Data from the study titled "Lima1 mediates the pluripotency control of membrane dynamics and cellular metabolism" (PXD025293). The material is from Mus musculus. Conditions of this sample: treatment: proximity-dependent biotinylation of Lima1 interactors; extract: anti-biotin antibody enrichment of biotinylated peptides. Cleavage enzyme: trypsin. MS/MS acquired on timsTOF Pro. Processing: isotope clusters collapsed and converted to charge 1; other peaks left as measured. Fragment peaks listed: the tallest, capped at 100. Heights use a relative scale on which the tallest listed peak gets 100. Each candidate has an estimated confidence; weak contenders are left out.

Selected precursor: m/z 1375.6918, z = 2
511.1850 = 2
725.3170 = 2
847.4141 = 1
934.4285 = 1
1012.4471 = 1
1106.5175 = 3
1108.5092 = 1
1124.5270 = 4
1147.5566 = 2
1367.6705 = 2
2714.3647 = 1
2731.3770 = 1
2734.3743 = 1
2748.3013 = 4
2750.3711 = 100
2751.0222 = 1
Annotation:
847.4141  y8
1147.5566  y12
511.1850  b4
725.3170  b6
1124.5270  b10
1106.5175  b10-H2O
2750.3711  precursor
Matches: {"EM(+15.99)YALTQGTIPIIGVGGVSSGQDALEK": "possible"}
Measured neutral mass: 2749.369 Da